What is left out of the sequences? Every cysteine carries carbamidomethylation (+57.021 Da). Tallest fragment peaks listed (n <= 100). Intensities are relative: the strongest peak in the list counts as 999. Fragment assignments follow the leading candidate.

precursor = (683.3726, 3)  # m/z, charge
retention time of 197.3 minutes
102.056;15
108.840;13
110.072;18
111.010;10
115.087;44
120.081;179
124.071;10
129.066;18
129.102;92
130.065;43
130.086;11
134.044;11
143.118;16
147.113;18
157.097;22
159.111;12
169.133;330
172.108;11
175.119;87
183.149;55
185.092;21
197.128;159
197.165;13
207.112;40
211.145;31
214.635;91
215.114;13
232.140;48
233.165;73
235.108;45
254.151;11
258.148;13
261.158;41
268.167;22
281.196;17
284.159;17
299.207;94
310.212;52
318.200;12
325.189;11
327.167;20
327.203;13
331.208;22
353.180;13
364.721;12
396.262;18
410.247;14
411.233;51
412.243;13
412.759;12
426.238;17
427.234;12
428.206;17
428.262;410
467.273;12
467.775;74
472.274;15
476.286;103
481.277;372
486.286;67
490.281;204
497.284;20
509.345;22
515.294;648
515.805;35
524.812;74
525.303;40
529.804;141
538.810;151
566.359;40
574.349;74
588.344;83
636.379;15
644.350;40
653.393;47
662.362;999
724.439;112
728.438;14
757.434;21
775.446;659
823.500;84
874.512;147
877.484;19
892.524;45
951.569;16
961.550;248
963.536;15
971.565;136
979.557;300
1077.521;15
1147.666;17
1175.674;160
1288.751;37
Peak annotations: 175.119 y1+ +R, 232.140 y2+ +G, 331.208 y3+ +V, 428.262 y4+ +P, 214.635 y4++, 515.294 y5+ +S, 258.148 y5++, 662.362 y6+ +F, 775.446 y7+ +L, 874.512 y8+ +V, 971.565 y9+ +P, 486.286 y9++, 529.804 y10++ +S, 299.207 b3+ +KGL, 396.262 b4+ +P, 509.345 b5+ +L, 566.359 b6+ +G, 653.393 b7+ +S, 327.203 b7++, 724.439 b8+ +A, 823.500 b9+ +V, 215.114 y2-NH3+, 411.233 y4-NH3+, 497.284 y5-H2O+, 644.350 y6-H2O+, 757.434 y7-H2O+, 281.196 b3-H2O+, 318.200 b7-H2O++, 892.524 b10-H3PO4+, 979.557 b11-H3PO4+, 490.281 b11-H3PO4++, 538.810 b12-H3PO4++, 1175.674 b13-H3PO4+, 588.344 b13-H3PO4++, 1288.751 b14-H3PO4+, 129.102 int(VG-CO), 157.097 int(VG), 169.133 int(PV-CO), 183.149 int(LP-CO), 185.092 int(SP), 197.128 int(PV), 207.112 int(FS-CO), 211.145 int(LP), 233.165 int(LF-CO), 235.108 int(FS), 254.151 int(PVG), 261.158 int(LF), 268.167 int(GLP), 284.159 int(SPV), 310.212 int(PVL), 525.303 int(PLGSAV), 120.081 immonium F
ID: KGLPLGSAVS(ph)SPVLFSPVGR
P(correct): 85%
Also possible: KGLPLGSAVSS(ph)PVLFSPVGR - 10%
The site of the modification is ambiguous.
Modified residues: phosphorylation on S10 | Explained intensity: 81% | Bonds covered: 17 of 19 | From protein: Nuclear pore complex protein Nup133 (NUP133, Q8WUM0) | Observed mass: 2047.096 Da

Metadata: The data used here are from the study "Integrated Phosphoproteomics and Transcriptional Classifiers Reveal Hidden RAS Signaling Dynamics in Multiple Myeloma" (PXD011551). Source species: Homo sapiens. Experimental condition: health: multiple myeloma; strain: MM.1S; extract: phosphopeptide enrichment (Fe3+-IMAC). The protease here was trypsin. Mass spectrometer Q Exactive Plus, fragmentation HCD.